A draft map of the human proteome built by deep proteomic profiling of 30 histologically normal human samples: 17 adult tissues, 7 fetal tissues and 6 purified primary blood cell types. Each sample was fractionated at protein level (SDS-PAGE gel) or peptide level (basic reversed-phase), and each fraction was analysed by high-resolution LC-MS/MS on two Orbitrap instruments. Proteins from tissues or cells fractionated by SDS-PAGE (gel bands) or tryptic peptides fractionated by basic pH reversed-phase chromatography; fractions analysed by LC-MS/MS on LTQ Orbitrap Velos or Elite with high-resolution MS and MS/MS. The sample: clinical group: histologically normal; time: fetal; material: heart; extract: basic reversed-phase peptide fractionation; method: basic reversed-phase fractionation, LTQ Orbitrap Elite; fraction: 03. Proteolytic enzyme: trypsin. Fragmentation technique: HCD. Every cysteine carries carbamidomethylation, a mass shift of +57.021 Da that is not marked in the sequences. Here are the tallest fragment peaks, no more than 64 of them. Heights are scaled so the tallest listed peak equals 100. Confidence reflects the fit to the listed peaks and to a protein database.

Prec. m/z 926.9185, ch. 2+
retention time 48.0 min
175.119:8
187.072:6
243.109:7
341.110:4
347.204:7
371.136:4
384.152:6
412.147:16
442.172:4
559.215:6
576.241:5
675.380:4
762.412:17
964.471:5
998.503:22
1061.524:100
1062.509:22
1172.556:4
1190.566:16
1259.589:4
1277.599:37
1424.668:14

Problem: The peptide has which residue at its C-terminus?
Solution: Arginine (R).

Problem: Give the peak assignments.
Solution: y1 +R 175.12, y3 +TA 347.20, y7 675.38, y8 +S 762.41, y10 +SD 964.47, y11 +P 1061.52, y12 +E 1190.57, y13 +S 1277.60, y14 +F 1424.67, b2 +N[Deamidated]A 187.07, b6 576.24, y12-18 1172.56, y13-18 1259.59, b5-17 412.15, b6-17 559.22, internal-AGN 243.11

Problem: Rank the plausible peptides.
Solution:
#1 N[Deamidated]AAGNFSEPSDSSGAITAR: 95%